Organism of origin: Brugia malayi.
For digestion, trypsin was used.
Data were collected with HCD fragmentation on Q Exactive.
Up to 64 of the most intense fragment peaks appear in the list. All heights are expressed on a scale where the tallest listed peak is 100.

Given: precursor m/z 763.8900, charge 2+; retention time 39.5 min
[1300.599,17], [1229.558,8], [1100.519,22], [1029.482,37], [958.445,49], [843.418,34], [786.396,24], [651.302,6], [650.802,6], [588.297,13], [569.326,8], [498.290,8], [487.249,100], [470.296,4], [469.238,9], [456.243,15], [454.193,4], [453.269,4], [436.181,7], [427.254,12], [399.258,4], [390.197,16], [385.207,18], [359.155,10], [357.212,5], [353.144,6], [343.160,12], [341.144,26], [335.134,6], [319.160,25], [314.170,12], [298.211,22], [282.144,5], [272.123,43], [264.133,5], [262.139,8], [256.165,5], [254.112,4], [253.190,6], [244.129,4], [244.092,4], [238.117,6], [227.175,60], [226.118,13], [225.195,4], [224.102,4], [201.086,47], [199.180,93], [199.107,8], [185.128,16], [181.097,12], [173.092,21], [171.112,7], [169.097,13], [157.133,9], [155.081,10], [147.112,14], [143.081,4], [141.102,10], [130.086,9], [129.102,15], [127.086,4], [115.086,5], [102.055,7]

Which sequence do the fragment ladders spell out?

Taking the precursor at m/z 763.8900 with its charge of 2+, we get a neutral mass of 1525.765 Da.

The y ladder begins at 19.018 (water plus a proton) and is read from the C-terminus:
y1 147.112: +128.094 = K
y2 262.139: +115.027 = D
y3 319.160: +57.021 = G
y4 390.197: +71.037 = A
y5 487.249: +97.052 = P
y6 588.297: +101.048 = T
y8 786.396: +198.099 = a gap that fits P + T (order open)
y9 843.418: +57.022 = G
y10 958.445: +115.027 = a gap consistent with D
y11 1029.482: +71.037 = A
y12 1100.519: +71.037 = A
y13 1229.558: +129.039 = E
y14 1300.599: +71.041 = A
Interval from the last y ion to the full peptide (MH+): 226.17 = a gap consistent with L/I + L/I

b ions in order from the N-terminus, measured from a proton (1.007):
b2 227.175: +226.168 = a gap consistent with L/I + L/I
b3 298.211: +71.036 = A
b4 427.254: +129.043 = E
b5 498.290: +71.036 = A
b6 569.326: +71.036 = A

So far the sequence reads <226.168>AEAA<115.027>G<198.099>TPAGDK, with masses in place of the unread parts.

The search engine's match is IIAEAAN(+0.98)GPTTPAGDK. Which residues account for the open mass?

The gap of 226.168 is II, calculated 226.168.
The gap of 115.027 is N(+0.98), calculated 115.027.
The gap of 198.099 is PT, calculated 198.100.
The peptide's calculated mass is 1525.762 Da.

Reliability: confident, 99%
Assigned peaks:
102.055: immonium E
115.086: AA-CO internal
127.086: GP-CO internal
129.102: y(1)-H2O
130.086: y(1)-NH3
141.102: PA-CO internal
143.081: AA internal
147.112: y(1)
155.081: GP internal
157.133: IA-CO internal
169.097: PA internal
171.112: PT-CO internal
173.092: AE-CO internal
181.097: PT-H2O internal
185.128: IA internal
199.107: PT internal
199.180: a(2)
201.086: AE internal
226.118: PAG internal
227.175: b(2)
244.092: AN(+0.98)G internal
244.129: y(2)-H2O
254.112: AEA-H2O internal
262.139: y(2)
272.123: AEA internal
298.211: b(3)
314.170: IAE internal
319.160: y(3)
341.144: AN(+0.98)GP internal
343.160: AEAA internal
385.207: IAEA internal
390.197: y(4)
399.258: a(4)
427.254: b(4)
469.238: y(5)-H2O
470.296: a(5)
487.249: y(5)
498.290: b(5)
569.326: b(6)
588.297: y(6)
650.802: y(14)²⁺
651.302: y(14)²⁺ M+1
786.396: y(8)
843.418: y(9)
958.445: y(10)
1029.482: y(11)
1100.519: y(12)
1229.558: y(13)
1300.599: y(14)